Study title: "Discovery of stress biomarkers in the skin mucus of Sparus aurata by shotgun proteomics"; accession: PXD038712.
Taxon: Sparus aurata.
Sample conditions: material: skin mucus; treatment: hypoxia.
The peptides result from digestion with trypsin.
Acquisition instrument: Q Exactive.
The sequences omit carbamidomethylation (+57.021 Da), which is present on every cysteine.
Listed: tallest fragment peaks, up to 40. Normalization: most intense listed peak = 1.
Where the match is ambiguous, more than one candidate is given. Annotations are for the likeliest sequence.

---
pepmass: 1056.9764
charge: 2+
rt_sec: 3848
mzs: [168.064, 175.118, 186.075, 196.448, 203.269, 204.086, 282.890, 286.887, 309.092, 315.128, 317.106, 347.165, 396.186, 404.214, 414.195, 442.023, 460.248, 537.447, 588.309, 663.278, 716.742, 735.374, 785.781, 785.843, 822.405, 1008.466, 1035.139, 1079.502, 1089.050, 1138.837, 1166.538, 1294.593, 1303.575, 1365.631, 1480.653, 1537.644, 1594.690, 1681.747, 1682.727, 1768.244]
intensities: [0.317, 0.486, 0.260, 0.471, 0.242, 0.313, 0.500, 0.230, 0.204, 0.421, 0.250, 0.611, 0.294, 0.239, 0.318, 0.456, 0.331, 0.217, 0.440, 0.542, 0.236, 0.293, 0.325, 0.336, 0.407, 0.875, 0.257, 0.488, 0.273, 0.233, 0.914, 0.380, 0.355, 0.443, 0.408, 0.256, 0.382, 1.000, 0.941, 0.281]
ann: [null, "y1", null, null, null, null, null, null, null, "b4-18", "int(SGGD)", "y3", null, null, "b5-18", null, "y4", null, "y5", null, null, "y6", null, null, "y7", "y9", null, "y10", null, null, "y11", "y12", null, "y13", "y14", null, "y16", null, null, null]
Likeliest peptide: SASSVSGGDAQSAGESFQIGDR
Estimated confidence: high
Modifications: none
Elemental formula: C84H133N27O37
Theoretical neutral mass: 2111.9356 Da
Backbone bonds with an ion: 13 of 21
From protein: CAP-Gly domain containing linker protein 1 (CLIP1, A0A671VVG4)
Protein positions: 41-62
Neutral mass: 2111.938 Da
Order not fixed by the main ion series: S1-S6, G14-E15, G20-D21